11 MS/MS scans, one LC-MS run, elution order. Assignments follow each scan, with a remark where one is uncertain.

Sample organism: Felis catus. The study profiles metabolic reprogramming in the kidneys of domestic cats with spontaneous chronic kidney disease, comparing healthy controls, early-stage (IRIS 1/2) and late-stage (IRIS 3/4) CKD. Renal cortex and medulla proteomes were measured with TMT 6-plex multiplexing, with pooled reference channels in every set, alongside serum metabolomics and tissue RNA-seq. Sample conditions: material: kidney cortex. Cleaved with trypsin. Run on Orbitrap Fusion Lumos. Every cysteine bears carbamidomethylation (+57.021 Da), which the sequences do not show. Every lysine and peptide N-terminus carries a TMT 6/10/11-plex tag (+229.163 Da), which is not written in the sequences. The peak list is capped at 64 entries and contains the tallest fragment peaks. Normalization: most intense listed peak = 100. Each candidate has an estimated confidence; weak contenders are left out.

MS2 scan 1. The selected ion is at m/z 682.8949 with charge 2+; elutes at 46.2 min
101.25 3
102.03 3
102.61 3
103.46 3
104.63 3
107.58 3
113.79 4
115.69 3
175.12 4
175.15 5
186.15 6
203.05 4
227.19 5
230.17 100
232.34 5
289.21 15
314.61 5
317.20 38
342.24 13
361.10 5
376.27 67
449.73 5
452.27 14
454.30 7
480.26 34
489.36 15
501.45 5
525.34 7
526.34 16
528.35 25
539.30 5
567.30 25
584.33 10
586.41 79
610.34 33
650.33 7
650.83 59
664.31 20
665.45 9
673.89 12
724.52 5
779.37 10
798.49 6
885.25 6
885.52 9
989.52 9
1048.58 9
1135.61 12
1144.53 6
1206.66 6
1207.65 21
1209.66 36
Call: SYSDPPLK (99%)
Theoretical neutral mass: 1363.7753 Da; Precursor error: -0.0 ppm; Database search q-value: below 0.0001; Organism: Felis catus
Assignments:
101.25 3 ?
102.03 3 ?
102.61 3 ?
103.46 3 ?
104.63 3 ?
107.58 3 ?
113.79 4 ?
115.69 3 ?
175.12 4 ?
175.15 5 ?
186.15 6 ?
203.05 4 ?
227.19 5 ?
230.17 100 cleaved tag
232.34 5 ?
289.21 15 a1
314.61 5 ?
317.20 38 b1
342.24 13 y4(2+)
361.10 5 ?
376.27 67 y1
449.73 5 ?
452.27 14 a2
454.30 7 ?
480.26 34 b2
489.36 15 y2
501.45 5 ?
525.34 7 ?
526.34 16 ?
528.35 25 ?
539.30 5 a3
567.30 25 b3
584.33 10 ?
586.41 79 y3
610.34 33 ?
650.33 7 ?
650.83 59 ?
664.31 20 b4-18
665.45 9 y4-18
673.89 12 prec-18(2+)
724.52 5 ?
779.37 10 b5
798.49 6 y5
885.25 6 ?
885.52 9 y6
989.52 9 b7
1048.58 9 y7
1135.61 12 ?
1144.53 6 ?
1206.66 6 ?
1207.65 21 ?
1209.66 36 ?

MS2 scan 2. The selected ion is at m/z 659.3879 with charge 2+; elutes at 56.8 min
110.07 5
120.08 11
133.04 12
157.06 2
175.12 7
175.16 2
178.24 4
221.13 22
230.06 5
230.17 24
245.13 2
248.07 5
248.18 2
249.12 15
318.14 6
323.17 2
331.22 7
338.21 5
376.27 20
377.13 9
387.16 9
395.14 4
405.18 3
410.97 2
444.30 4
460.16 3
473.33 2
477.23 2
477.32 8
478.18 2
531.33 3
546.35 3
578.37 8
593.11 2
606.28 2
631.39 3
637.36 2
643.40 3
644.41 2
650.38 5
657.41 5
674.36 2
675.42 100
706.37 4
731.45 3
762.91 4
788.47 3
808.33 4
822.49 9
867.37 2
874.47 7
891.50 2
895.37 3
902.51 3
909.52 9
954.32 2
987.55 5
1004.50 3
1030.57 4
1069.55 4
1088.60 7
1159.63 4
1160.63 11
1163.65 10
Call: TLSLSGNQLR (90%)
Theoretical neutral mass: 1316.7615 Da; Precursor error: -0.2 ppm; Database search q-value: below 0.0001; Organism: Felis catus
Assignments:
110.07 5 ?
120.08 11 ?
133.04 12 ?
157.06 2 ?
175.12 7 y1
175.16 2 ?
178.24 4 ?
221.13 22 ?
230.06 5 ?
230.17 24 cleaved tag
245.13 2 ?
248.07 5 ?
248.18 2 ?
249.12 15 ?
318.14 6 ?
323.17 2 ?
331.22 7 b1
338.21 5 ?
376.27 20 ?
377.13 9 ?
387.16 9 ?
395.14 4 ?
405.18 3 ?
410.97 2 ?
444.30 4 b2
460.16 3 ?
473.33 2 ?
477.23 2 ?
477.32 8 ?
478.18 2 ?
531.33 3 b3
546.35 3 ?
578.37 8 ?
593.11 2 ?
606.28 2 ?
631.39 3 ?
637.36 2 ?
643.40 3 ?
644.41 2 b4
650.38 5 prec-18(2+)
657.41 5 ?
674.36 2 y6
675.42 100 ?
706.37 4 ?
731.45 3 b5
762.91 4 ?
788.47 3 b6
808.33 4 ?
822.49 9 ?
867.37 2 ?
874.47 7 y8
891.50 2 ?
895.37 3 ?
902.51 3 b7
909.52 9 ?
954.32 2 ?
987.55 5 y9
1004.50 3 ?
1030.57 4 b8
1069.55 4 ?
1088.60 7 ?
1159.63 4 ?
1160.63 11 ?
1163.65 10 ?

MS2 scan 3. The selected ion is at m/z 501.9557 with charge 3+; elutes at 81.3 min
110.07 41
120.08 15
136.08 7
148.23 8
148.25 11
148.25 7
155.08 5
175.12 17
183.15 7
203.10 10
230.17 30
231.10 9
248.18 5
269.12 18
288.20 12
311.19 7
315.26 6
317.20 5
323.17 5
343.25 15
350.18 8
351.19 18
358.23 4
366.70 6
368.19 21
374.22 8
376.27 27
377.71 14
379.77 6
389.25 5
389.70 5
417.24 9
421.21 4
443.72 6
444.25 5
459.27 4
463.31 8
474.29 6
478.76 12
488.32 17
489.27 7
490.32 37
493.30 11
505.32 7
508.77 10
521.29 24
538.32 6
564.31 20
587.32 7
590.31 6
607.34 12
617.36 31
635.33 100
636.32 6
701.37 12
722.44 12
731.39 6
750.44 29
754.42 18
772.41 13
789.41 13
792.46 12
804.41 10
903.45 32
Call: IFPYHEVTIR (99%)
Theoretical neutral mass: 1502.8448 Da; Precursor error: +0.3 ppm; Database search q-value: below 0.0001; Organism: Felis catus
Assignments:
110.07 41 Imm-H
120.08 15 Imm-F
136.08 7 Imm-Y
148.23 8 ?
148.25 11 ?
148.25 7 ?
155.08 5 ?
175.12 17 y1
183.15 7 ?
203.10 10 ?
230.17 30 cleaved tag
231.10 9 ?
248.18 5 ?
269.12 18 ?
288.20 12 y2
311.19 7 ?
315.26 6 a1
317.20 5 ?
323.17 5 ?
343.25 15 b1
350.18 8 ?
351.19 18 ?
358.23 4 ?
366.70 6 ?
368.19 21 ?
374.22 8 ?
376.27 27 ?
377.71 14 y6(2+)
379.77 6 ?
389.25 5 y3
389.70 5 ?
417.24 9 ?
421.21 4 ?
443.72 6 ?
444.25 5 b5(2+)
459.27 4 ?
463.31 8 ?
474.29 6 ?
478.76 12 ?
488.32 17 y4
489.27 7 ?
490.32 37 b2
493.30 11 ?
505.32 7 ?
508.77 10 b6(2+)
521.29 24 ?
538.32 6 ?
564.31 20 ?
587.32 7 ?
590.31 6 ?
607.34 12 ?
617.36 31 y5
635.33 100 ?
636.32 6 ?
701.37 12 ?
722.44 12 a4
731.39 6 ?
750.44 29 b4
754.42 18 y6
772.41 13 ?
789.41 13 ?
792.46 12 ?
804.41 10 ?
903.45 32 ?

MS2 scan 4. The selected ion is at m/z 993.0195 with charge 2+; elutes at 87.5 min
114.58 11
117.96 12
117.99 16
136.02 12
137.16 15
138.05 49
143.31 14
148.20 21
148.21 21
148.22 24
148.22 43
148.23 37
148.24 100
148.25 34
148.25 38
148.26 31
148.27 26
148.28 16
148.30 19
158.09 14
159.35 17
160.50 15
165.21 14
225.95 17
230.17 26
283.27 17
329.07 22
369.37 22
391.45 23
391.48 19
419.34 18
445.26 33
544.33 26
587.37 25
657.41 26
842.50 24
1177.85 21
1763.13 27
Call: GSAVLGQYQAYSEQVR (90%)
Theoretical neutral mass: 1984.0217 Da; Precursor error: +1.4 ppm; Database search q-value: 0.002; Organism: Felis catus
Assignments:
114.58 11 ?
117.96 12 ?
117.99 16 ?
136.02 12 ?
137.16 15 ?
138.05 49 ?
143.31 14 ?
148.20 21 ?
148.21 21 ?
148.22 24 ?
148.22 43 ?
148.23 37 ?
148.24 100 ?
148.25 34 ?
148.25 38 ?
148.26 31 ?
148.27 26 ?
148.28 16 ?
148.30 19 ?
158.09 14 y1-17
159.35 17 ?
160.50 15 ?
165.21 14 ?
225.95 17 ?
230.17 26 cleaved tag
283.27 17 ?
329.07 22 ?
369.37 22 ?
391.45 23 ?
391.48 19 ?
419.34 18 ?
445.26 33 b3
544.33 26 b4
587.37 25 ?
657.41 26 b5
842.50 24 b7
1177.85 21 ?
1763.13 27 ?

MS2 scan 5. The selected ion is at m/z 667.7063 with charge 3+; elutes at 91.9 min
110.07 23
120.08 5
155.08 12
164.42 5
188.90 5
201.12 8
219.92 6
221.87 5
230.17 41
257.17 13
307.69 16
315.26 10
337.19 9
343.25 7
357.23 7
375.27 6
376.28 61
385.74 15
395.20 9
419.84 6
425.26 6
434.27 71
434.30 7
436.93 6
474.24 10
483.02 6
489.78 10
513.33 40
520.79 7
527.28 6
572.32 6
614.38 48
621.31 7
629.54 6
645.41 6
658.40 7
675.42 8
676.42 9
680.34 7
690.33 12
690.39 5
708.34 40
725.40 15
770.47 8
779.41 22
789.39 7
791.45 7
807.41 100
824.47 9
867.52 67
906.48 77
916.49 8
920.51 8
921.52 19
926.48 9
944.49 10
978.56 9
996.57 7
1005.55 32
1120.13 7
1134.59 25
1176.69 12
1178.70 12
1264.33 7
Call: EDFSVVVEPGVTHK (99%)
Theoretical neutral mass: 2000.0984 Da; Precursor error: -0.7 ppm; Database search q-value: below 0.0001; Organism: Felis catus
Assignments:
110.07 23 Imm-H
120.08 5 Imm-F
155.08 12 int. PG
164.42 5 ?
188.90 5 ?
201.12 8 int. VT
219.92 6 ?
221.87 5 ?
230.17 41 cleaved tag
257.17 13 y2(2+)
307.69 16 y3(2+)
315.26 10 ?
337.19 9 ?
343.25 7 ?
357.23 7 y4(2+)
375.27 6 ?
376.28 61 y1
385.74 15 y5(2+)
395.20 9 int. GVTH
419.84 6 ?
425.26 6 y6-18(2+)
434.27 71 y6(2+)
434.30 7 ?
436.93 6 ?
474.24 10 b2
483.02 6 ?
489.78 10 y7-18(2+)
513.33 40 y2
520.79 7 ?
527.28 6 ?
572.32 6 ?
614.38 48 y3
621.31 7 b3
629.54 6 ?
645.41 6 ?
658.40 7 ?
675.42 8 ?
676.42 9 ?
680.34 7 ?
690.33 12 b4-18
690.39 5 ?
708.34 40 b4
725.40 15 ?
770.47 8 y5
779.41 22 a5
789.39 7 b5-18
791.45 7 ?
807.41 100 b5
824.47 9 ?
867.52 67 y6
906.48 77 b6
916.49 8 ?
920.51 8 ?
921.52 19 ?
926.48 9 ?
944.49 10 ?
978.56 9 y7-18
996.57 7 y7
1005.55 32 b7
1120.13 7 ?
1134.59 25 b8
1176.69 12 y9-18
1178.70 12 ?
1264.33 7 ?
Probably co-isolated: DDILNGSHPVSFDK (3+, m/z 668.03): 725.40 [y4], 824.47 [y5], 921.52 [y6], 944.49 [b7]

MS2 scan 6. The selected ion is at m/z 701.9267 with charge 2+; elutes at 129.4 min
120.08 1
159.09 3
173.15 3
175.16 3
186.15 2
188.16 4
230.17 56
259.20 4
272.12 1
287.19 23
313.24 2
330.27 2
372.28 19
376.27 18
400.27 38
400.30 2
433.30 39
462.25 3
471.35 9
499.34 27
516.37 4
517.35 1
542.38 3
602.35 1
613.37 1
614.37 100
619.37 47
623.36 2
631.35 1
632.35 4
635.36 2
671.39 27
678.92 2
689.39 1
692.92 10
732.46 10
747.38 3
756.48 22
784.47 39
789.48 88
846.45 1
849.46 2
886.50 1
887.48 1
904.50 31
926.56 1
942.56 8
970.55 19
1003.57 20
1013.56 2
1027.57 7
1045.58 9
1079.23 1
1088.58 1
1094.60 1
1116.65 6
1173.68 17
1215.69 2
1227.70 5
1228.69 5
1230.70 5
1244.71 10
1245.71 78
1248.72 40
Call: GDIVYIHK (35%); GIDVYIHK (25%)
The order of two neighbouring residues is in doubt.
Assignments for the leading candidate:
120.08 1 ?
159.09 3 ?
173.15 3 ?
175.16 3 ?
186.15 2 ?
188.16 4 ?
230.17 56 cleaved tag
259.20 4 a1
272.12 1 ?
287.19 23 b1
313.24 2 ?
330.27 2 ?
372.28 19 ?
376.27 18 y1
400.27 38 ?
400.30 2 ?
433.30 39 ?
462.25 3 ?
471.35 9 ?
499.34 27 ?
516.37 4 ?
517.35 1 ?
542.38 3 ?
602.35 1 ?
613.37 1 ?
614.37 100 b4
619.37 47 ?
623.36 2 ?
631.35 1 ?
632.35 4 ?
635.36 2 ?
671.39 27 ?
678.92 2 ?
689.39 1 ?
692.92 10 prec-18(2+)
732.46 10 ?
747.38 3 ?
756.48 22 ?
784.47 39 ?
789.48 88 y4
846.45 1 ?
849.46 2 ?
886.50 1 ?
887.48 1 ?
904.50 31 ?
926.56 1 ?
942.56 8 ?
970.55 19 ?
1003.57 20 ?
1013.56 2 ?
1027.57 7 b7
1045.58 9 ?
1079.23 1 ?
1088.58 1 ?
1094.60 1 ?
1116.65 6 y7
1173.68 17 ?
1215.69 2 ?
1227.70 5 ?
1228.69 5 ?
1230.70 5 ?
1244.71 10 ?
1245.71 78 ?
1248.72 40 ?

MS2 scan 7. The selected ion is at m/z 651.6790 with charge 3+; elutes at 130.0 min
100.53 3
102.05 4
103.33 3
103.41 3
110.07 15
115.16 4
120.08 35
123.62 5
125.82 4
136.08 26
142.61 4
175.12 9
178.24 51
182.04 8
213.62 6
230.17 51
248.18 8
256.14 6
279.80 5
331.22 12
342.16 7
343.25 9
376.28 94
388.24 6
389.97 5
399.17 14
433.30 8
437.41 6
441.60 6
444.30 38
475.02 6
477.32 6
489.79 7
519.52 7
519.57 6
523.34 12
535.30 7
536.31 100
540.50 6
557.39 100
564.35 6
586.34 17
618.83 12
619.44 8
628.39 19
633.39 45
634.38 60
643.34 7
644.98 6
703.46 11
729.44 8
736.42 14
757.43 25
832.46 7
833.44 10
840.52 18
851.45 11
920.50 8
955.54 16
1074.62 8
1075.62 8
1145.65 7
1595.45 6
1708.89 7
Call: TILPWDM[Oxidation]DTVCK (99%)
Theoretical neutral mass: 1952.0153 Da; Precursor error: -0.1 ppm; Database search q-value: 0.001; Organism: Felis catus
Assignments:
100.53 3 ?
102.05 4 ?
103.33 3 ?
103.41 3 ?
110.07 15 ?
115.16 4 ?
120.08 35 ?
123.62 5 ?
125.82 4 ?
136.08 26 ?
142.61 4 ?
175.12 9 ?
178.24 51 ?
182.04 8 ?
213.62 6 ?
230.17 51 cleaved tag
248.18 8 ?
256.14 6 ?
279.80 5 ?
331.22 12 b1
342.16 7 ?
343.25 9 ?
376.28 94 y1
388.24 6 ?
389.97 5 ?
399.17 14 int. PWD
433.30 8 ?
437.41 6 ?
441.60 6 ?
444.30 38 b2
475.02 6 ?
477.32 6 ?
489.79 7 ?
519.52 7 ?
519.57 6 ?
523.34 12 ?
535.30 7 ?
536.31 100 y2
540.50 6 ?
557.39 100 b3
564.35 6 ?
586.34 17 ?
618.83 12 ?
619.44 8 ?
628.39 19 ?
633.39 45 ?
634.38 60 ?
643.34 7 ?
644.98 6 ?
703.46 11 ?
729.44 8 ?
736.42 14 y4
757.43 25 ?
832.46 7 ?
833.44 10 y5-18
840.52 18 b5
851.45 11 y5
920.50 8 ?
955.54 16 b6
1074.62 8 ?
1075.62 8 ?
1145.65 7 ?
1595.45 6 ?
1708.89 7 ?

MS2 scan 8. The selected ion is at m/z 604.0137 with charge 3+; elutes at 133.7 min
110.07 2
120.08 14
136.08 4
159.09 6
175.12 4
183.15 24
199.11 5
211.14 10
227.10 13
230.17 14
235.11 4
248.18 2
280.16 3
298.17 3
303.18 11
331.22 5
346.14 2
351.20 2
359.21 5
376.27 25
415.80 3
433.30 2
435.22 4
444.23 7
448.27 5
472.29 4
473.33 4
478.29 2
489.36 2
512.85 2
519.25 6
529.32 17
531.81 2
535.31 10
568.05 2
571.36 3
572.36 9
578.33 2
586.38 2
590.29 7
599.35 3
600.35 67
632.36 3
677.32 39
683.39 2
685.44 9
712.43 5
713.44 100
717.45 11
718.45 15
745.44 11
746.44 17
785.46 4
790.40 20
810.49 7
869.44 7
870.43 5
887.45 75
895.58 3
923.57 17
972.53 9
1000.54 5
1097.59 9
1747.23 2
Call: ELGALPLPLSASEQR (99%)
Theoretical neutral mass: 1809.0199 Da; Precursor error: -0.3 ppm; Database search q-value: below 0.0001; Organism: Felis catus
Assignments:
110.07 2 ?
120.08 14 ?
136.08 4 ?
159.09 6 ?
175.12 4 y1
183.15 24 int. LP-28
199.11 5 ?
211.14 10 int. LP
227.10 13 ?
230.17 14 cleaved tag
235.11 4 ?
248.18 2 ?
280.16 3 int. PLS-18
298.17 3 int. PLS
303.18 11 y2
331.22 5 a1
346.14 2 ?
351.20 2 ?
359.21 5 b1
376.27 25 ?
415.80 3 ?
433.30 2 ?
435.22 4 y8-18(2+)
444.23 7 y8(2+)
448.27 5 ?
472.29 4 b2
473.33 4 ?
478.29 2 ?
489.36 2 ?
512.85 2 ?
519.25 6 y4
529.32 17 b3
531.81 2 ?
535.31 10 ?
568.05 2 ?
571.36 3 ?
572.36 9 a4
578.33 2 ?
586.38 2 ?
590.29 7 y5
599.35 3 ?
600.35 67 b4
632.36 3 y12-18(2+)
677.32 39 y6
683.39 2 ?
685.44 9 a5
712.43 5 ?
713.44 100 b5
717.45 11 ?
718.45 15 ?
745.44 11 ?
746.44 17 ?
785.46 4 ?
790.40 20 y7
810.49 7 b6
869.44 7 y8-18
870.43 5 y8-17
887.45 75 y8
895.58 3 a7
923.57 17 b7
972.53 9 ?
1000.54 5 y9
1097.59 9 y10
1747.23 2 ?

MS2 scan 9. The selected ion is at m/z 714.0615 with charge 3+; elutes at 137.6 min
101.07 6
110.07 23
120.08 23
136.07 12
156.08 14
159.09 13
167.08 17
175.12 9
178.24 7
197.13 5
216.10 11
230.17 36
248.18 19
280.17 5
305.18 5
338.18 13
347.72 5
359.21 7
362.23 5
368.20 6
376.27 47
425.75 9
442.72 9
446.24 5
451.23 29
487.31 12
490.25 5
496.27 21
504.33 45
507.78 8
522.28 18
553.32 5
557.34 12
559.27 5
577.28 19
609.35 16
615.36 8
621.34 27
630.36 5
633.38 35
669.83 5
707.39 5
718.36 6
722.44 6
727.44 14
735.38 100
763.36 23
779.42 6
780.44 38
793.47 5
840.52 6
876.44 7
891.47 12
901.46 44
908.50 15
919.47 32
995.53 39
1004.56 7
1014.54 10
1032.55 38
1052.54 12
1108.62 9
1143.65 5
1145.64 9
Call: YEVNPSLISQFEQK (99%)
Theoretical neutral mass: 2139.1618 Da; Precursor error: +0.4 ppm; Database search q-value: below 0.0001; Organism: Felis catus
Assignments:
101.07 6 Imm-Q
110.07 23 ?
120.08 23 Imm-F
136.07 12 Imm-Y
156.08 14 ?
159.09 13 ?
167.08 17 ?
175.12 9 ?
178.24 7 ?
197.13 5 ?
216.10 11 int. SQ
230.17 36 cleaved tag
248.18 19 ?
280.17 5 ?
305.18 5 ?
338.18 13 ?
347.72 5 ?
359.21 7 ?
362.23 5 ?
368.20 6 ?
376.27 47 y1
425.75 9 ?
442.72 9 ?
446.24 5 y5-17(2+)
451.23 29 ?
487.31 12 y2-17
490.25 5 ?
496.27 21 ?
504.33 45 y2
507.78 8 ?
522.28 18 b2
553.32 5 ?
557.34 12 ?
559.27 5 ?
577.28 19 ?
609.35 16 ?
615.36 8 y3-18
621.34 27 b3
630.36 5 ?
633.38 35 y3
669.83 5 ?
707.39 5 a4
718.36 6 b4-17
722.44 6 ?
727.44 14 ?
735.38 100 b4
763.36 23 ?
779.42 6 ?
780.44 38 y4
793.47 5 ?
840.52 6 ?
876.44 7 ?
891.47 12 y5-17
901.46 44 b6-18
908.50 15 y5
919.47 32 b6
995.53 39 y6
1004.56 7 a7
1014.54 10 b7-18
1032.55 38 b7
1052.54 12 ?
1108.62 9 y7
1143.65 5 ?
1145.64 9 b8

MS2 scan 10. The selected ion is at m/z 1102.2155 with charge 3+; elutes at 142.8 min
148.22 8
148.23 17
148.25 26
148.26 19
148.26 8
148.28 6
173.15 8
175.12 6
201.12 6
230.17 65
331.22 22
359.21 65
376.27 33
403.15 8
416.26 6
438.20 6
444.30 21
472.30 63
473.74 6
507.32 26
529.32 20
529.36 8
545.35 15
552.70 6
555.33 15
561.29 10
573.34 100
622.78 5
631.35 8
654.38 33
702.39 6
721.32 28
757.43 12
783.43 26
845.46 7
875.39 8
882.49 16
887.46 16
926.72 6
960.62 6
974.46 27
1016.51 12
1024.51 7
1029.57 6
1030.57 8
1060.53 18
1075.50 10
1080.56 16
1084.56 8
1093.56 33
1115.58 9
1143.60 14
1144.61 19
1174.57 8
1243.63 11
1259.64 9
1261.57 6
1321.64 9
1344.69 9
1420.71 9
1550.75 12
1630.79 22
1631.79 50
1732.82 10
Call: EAMCPGVTGEDSSLLLATQVEGQATNLQR (99%)
Theoretical neutral mass: 3303.6278 Da; Precursor error: -0.9 ppm; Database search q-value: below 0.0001; Organism: Felis catus
Assignments:
148.22 8 ?
148.23 17 ?
148.25 26 ?
148.26 19 ?
148.26 8 ?
148.28 6 ?
173.15 8 ?
175.12 6 y1
201.12 6 ?
230.17 65 cleaved tag
331.22 22 a1
359.21 65 b1
376.27 33 ?
403.15 8 int. TGED
416.26 6 y3
438.20 6 ?
444.30 21 ?
472.30 63 ?
473.74 6 ?
507.32 26 ?
529.32 20 ?
529.36 8 ?
545.35 15 ?
552.70 6 ?
555.33 15 ?
561.29 10 b3
573.34 100 ?
622.78 5 ?
631.35 8 y5
654.38 33 ?
702.39 6 y6
721.32 28 b4
757.43 12 ?
783.43 26 ?
845.46 7 ?
875.39 8 b6
882.49 16 ?
887.46 16 y8
926.72 6 ?
960.62 6 ?
974.46 27 b7
1016.51 12 y9
1024.51 7 ?
1029.57 6 ?
1030.57 8 ?
1060.53 18 ?
1075.50 10 b8
1080.56 16 ?
1084.56 8 ?
1093.56 33 ?
1115.58 9 y10
1143.60 14 ?
1144.61 19 ?
1174.57 8 ?
1243.63 11 y11
1259.64 9 ?
1261.57 6 b10
1321.64 9 ?
1344.69 9 y12
1420.71 9 ?
1550.75 12 ?
1630.79 22 ?
1631.79 50 ?
1732.82 10 ?

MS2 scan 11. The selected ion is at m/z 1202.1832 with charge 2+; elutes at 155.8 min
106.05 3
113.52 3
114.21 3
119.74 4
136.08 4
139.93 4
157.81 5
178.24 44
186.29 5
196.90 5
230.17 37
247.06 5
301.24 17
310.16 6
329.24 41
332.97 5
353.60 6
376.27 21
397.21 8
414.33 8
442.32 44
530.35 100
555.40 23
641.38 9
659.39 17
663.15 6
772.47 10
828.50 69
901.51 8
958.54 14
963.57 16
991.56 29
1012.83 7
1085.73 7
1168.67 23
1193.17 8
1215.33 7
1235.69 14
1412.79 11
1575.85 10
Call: VILGTDYPFPLGELEPGK (99%)
Theoretical neutral mass: 2402.3503 Da; Precursor error: +0.6 ppm; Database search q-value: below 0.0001; Organism: Felis catus
Assignments:
106.05 3 ?
113.52 3 ?
114.21 3 ?
119.74 4 ?
136.08 4 Imm-Y
139.93 4 ?
157.81 5 ?
178.24 44 ?
186.29 5 ?
196.90 5 ?
230.17 37 cleaved tag
247.06 5 ?
301.24 17 a1
310.16 6 ?
329.24 41 b1
332.97 5 ?
353.60 6 ?
376.27 21 y1
397.21 8 int. PLGE
414.33 8 a2
442.32 44 b2
530.35 100 y3
555.40 23 b3
641.38 9 y4-18
659.39 17 y4
663.15 6 ?
772.47 10 y5
828.50 69 b6
901.51 8 y6
958.54 14 y7
963.57 16 a7
991.56 29 b7
1012.83 7 ?
1085.73 7 ?
1168.67 23 y9
1193.17 8 prec-18(2+)
1215.33 7 ?
1235.69 14 b9
1412.79 11 y11
1575.85 10 y12